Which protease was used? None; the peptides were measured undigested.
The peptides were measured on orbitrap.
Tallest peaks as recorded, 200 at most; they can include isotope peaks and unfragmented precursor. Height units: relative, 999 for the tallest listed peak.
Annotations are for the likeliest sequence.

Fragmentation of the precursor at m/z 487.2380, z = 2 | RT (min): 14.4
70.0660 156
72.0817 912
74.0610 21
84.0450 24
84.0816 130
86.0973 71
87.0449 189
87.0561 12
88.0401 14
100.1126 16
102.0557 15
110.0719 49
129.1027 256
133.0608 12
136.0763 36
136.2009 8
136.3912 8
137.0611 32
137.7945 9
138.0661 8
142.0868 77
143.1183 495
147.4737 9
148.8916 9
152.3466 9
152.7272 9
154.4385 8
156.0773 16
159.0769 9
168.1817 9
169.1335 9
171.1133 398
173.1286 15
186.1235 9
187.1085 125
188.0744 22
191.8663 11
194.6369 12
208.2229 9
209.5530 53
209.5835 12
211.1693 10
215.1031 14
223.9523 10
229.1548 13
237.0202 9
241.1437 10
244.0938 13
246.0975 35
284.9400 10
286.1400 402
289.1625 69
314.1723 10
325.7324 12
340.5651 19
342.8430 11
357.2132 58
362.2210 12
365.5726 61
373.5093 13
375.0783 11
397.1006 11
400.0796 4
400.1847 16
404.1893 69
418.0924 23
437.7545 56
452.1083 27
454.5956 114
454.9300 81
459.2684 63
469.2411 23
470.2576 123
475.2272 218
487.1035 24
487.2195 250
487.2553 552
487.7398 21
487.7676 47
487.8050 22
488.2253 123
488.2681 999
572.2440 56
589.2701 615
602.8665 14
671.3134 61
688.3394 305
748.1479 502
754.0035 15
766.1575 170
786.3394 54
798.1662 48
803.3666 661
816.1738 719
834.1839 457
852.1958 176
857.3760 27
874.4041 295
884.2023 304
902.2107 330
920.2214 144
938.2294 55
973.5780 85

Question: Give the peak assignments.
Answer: 133.0608 y1, 289.1625 y2, 404.1893 y3, 475.2272 y4, 589.2701 y5, 688.3394 y6, 803.3666 y7, 874.4041 y8, 171.1133 b2, 286.1400 b3, 572.2440 y5-17, 671.3134 y6-17, 786.3394 y7-17, 857.3760 y8-17, 143.1183 a2, 187.1085 internal DV-28, 215.1031 internal DV, 400.1847 internal ADVN, 72.0817 Imm-V, 87.0561 Imm-N, 88.0401 Imm-D

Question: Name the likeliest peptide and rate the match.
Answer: VADVNADRN
Assignment confidence: 0.99

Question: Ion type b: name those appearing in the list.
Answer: b2 and b3.

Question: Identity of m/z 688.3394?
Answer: Peak at m/z 688.3394, assigned y6: the last 6 residues (VNADRN), charge 1+.

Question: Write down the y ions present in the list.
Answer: y1, y2, y3, y4, y5, y6, y7 and y8.